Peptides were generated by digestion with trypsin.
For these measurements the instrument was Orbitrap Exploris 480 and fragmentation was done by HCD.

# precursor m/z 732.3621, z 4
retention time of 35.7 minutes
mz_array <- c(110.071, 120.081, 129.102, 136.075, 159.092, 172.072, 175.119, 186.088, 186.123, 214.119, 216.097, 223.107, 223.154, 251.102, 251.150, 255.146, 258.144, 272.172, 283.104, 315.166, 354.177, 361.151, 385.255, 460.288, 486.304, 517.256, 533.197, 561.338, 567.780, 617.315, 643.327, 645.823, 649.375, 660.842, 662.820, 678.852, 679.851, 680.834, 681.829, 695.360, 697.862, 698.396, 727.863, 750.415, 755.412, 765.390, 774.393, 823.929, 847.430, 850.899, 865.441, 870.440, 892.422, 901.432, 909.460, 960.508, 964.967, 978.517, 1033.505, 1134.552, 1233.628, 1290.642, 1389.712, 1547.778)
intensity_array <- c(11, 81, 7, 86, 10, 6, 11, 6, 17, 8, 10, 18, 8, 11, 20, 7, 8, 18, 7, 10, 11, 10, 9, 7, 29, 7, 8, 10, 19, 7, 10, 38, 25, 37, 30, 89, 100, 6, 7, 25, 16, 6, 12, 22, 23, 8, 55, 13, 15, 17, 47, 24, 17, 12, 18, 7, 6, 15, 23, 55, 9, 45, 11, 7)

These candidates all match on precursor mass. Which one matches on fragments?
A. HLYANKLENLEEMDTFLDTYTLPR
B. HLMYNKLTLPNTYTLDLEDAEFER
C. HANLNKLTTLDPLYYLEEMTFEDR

Candidate A, HLYANKLENLEEMDTFLDTYTLPR. Matched b and y ions per candidate: 11 for A, 3 for B and 1 for C.

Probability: 99%
Fragment ions:
110.071	imm. H
120.081	imm. F
136.075	imm. Y
175.119	y1+
223.154	a2+
251.150	b2+
255.146	y2-NH3+
272.172	y2+
385.255	y3+
486.304	y4+
662.820	y11-NH3++
727.863	b12++
750.415	y6+
847.430	y7-H2O+
850.899	b14++
865.441	y7+
892.422	b15-H2O++
901.432	b15++
960.508	y8-H2O+
978.517	y8+